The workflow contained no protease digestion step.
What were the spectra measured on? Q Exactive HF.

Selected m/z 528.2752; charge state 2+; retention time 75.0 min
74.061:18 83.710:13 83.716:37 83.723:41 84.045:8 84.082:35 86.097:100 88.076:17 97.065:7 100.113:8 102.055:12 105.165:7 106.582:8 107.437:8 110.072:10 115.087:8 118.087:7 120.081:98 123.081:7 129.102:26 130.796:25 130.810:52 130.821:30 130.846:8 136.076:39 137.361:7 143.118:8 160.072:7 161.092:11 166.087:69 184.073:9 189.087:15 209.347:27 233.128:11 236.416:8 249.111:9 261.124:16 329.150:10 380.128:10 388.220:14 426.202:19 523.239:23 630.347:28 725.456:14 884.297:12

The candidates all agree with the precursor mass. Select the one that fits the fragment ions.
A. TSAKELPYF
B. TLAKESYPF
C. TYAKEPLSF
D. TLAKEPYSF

Choose A, TSAKELPYF. b and y ion matches: 6 for A, 3 for B, 1 for C and 1 for D.

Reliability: 99%
Fragment ions:
imm(L/I): 86.097
imm(F): 120.081
y1: 166.087
imm(Y): 136.076
imm(K-NH3): 84.082
b6: 630.347
y3: 426.202
a1: 74.061
PY internal: 261.124
b2: 189.087
b4: 388.220
imm(E): 102.055
a2: 161.092
PY-CO internal: 233.128
y2: 329.150
imm(E-H2O): 84.045